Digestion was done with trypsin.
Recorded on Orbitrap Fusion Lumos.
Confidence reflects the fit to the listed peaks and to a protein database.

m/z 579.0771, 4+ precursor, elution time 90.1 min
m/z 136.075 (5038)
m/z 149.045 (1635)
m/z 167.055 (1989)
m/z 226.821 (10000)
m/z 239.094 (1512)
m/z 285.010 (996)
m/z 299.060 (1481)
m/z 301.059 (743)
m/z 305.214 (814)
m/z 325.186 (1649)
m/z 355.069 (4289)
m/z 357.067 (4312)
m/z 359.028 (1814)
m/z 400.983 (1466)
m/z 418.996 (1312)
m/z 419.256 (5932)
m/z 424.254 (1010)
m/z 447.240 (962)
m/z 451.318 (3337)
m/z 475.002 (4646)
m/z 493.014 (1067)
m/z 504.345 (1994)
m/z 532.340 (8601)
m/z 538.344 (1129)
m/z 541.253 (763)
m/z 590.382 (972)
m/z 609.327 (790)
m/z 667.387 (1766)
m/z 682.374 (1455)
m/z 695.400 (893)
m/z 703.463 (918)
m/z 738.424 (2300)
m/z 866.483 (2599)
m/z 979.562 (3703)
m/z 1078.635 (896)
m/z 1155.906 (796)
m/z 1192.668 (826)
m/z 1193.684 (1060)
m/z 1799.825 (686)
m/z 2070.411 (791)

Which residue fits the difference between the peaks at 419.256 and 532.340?
The gap comes to 113.084. The residue that fits is leucine or isoleucine (L/I), residue mass 113.084.

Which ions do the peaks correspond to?
* 538.344 = y4
* 667.387 = y5 +E
* 738.424 = y6 +A
* 866.483 = y7 +Q
* 979.562 = y8 +L
* 1078.635 = y9 +V
* 1192.668 = y10 +N
* 419.256 = b1 +[+304.2071]-N
* 532.340 = b2 +I
* 695.400 = b3 +Y
* 504.345 = a2
* 325.186 = internal-PLN
* 424.254 = internal-PLNV
* 136.075 = immonium Y
* 305.214 = cleaved tag

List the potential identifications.
[+304.2071]-NIYTDPLNVLQAELLHR, probability 99%

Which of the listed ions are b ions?
b1, b2 and b3.

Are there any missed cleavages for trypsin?
No.

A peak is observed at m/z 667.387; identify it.
The ion y5 accounts for m/z 667.387: the last 5 residues (ELLHR), charge 1+.